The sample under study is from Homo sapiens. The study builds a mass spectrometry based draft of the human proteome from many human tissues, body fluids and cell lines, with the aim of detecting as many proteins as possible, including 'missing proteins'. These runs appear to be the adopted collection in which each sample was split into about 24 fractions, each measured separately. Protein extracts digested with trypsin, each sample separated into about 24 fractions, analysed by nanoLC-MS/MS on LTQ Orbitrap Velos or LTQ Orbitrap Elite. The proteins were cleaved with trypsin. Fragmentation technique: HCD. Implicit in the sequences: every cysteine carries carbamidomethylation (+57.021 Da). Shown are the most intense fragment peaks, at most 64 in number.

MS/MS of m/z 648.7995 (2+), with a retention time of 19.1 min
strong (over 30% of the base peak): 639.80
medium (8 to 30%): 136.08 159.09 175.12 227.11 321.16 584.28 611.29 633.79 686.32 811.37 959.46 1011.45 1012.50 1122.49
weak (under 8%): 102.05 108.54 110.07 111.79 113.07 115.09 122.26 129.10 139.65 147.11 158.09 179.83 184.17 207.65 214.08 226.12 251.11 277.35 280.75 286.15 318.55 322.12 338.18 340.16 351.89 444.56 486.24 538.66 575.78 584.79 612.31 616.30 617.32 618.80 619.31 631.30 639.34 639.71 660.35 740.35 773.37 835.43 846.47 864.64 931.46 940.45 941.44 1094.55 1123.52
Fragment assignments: 175.12: y1 +R | 338.18: y2 +Y | 611.29: y4 +SW | 811.37: y6 +AE | 1011.45: y8 +AE | 584.28: y9^2 +R | 286.15: b2 +[Acetyl]-SR | 486.24: b4 +AE | 1122.49: b9 | 158.09: y1-NH3 | 321.16: y2-NH3 | 340.16: b3-NH3 | 102.05: a1 | 639.80: precursor-H2O^2 | 136.08: imm. Y | 159.09: imm. W
Top candidate: [Acetyl]-SRAEAESWYR (99%)
Modifications: acetylation on the N-terminus
Monoisotopic mass: 1295.5895 Da
Explained intensity: 54%
Bond coverage: 6 of 9
Measured neutral mass: 1295.584 Da